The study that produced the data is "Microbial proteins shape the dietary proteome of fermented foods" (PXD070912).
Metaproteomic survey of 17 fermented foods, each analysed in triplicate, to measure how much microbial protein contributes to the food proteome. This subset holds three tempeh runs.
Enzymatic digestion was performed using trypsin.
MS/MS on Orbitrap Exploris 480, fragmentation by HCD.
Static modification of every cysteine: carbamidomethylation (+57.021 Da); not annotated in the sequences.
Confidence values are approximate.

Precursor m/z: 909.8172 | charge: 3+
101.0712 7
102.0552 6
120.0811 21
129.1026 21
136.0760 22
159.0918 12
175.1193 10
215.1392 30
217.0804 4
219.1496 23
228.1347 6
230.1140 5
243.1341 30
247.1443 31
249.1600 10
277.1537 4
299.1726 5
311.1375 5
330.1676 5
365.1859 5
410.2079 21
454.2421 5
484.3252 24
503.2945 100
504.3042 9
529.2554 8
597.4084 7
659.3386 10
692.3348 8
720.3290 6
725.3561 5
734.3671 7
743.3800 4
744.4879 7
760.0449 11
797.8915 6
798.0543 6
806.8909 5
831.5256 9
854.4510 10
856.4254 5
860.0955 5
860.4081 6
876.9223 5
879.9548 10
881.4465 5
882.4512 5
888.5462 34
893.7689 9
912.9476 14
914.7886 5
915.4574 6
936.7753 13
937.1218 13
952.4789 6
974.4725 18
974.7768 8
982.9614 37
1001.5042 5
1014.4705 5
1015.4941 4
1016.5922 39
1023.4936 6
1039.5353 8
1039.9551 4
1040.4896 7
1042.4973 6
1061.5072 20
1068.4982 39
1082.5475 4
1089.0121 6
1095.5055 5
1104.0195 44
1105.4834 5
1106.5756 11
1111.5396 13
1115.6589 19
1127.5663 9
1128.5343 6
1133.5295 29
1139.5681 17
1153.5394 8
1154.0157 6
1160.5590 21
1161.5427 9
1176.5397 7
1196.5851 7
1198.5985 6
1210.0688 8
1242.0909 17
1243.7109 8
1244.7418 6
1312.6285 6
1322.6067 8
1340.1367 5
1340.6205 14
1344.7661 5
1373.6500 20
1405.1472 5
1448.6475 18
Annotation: 101.07 = immonium Q | 102.06 = immonium E | 120.08 = immonium F | 175.12 = y1+ | 330.17 = b7++ | 484.33 = y4+ | 597.41 = y5+ | 659.34 = b7+ | 692.33 = b14++ | 744.49 = y6+ | 797.89 = b16-H2O++ | 806.89 = b16++ | 856.43 = b17++ | 888.55 = y8+ | 1014.47 = b10+ | 1016.59 = y9+ | 1115.66 = y10+ | 1127.57 = b11+ | 1198.60 = b12+ | 1243.71 = y11+ | 1312.63 = b13+ | 1344.77 = y12+
Hits:
* VKAGDSTPEELANATQVQGSFLPIVR (confidence 0.99)
Mods: none
Matched intensity: 20%
Bonds covered: 14 of 25
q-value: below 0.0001
Measured neutral mass: 2726.430 Da
Residues whose order the peaks leave open: V1-T7, P8-E10, G19-S20, P23-V25